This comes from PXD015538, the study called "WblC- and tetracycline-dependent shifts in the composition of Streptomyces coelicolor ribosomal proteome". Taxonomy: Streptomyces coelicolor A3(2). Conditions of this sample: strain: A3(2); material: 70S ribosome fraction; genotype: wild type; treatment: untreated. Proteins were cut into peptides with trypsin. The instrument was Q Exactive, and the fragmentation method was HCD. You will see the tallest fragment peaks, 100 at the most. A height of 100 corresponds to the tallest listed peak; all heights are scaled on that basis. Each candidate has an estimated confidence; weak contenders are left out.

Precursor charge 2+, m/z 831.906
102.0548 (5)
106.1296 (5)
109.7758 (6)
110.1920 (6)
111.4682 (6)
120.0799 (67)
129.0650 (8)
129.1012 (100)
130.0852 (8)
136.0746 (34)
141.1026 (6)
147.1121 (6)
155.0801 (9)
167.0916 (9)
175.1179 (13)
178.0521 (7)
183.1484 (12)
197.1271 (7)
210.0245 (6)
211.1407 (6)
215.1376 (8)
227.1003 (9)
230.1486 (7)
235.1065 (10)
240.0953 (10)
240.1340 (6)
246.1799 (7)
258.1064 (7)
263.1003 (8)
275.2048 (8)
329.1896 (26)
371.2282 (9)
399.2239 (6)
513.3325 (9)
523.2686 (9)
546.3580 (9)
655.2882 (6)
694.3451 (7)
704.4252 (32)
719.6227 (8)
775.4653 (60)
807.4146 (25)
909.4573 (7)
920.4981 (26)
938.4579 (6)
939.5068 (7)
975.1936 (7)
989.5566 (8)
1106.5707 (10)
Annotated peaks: 175.1179 y1 +R; 329.1896 y3 +PG; 523.2686 y4 +H(cam); 807.4146 y7 +ANV; 920.4981 y8 +I; 1106.5707 y9 +W; 102.0548 E immonium
Leading candidate: GSPEWWIANVH(cam)PGR
Match probability: 0.40
Other candidates: another sequence or form 0.60
Precursor neutral mass: 1661.797 Da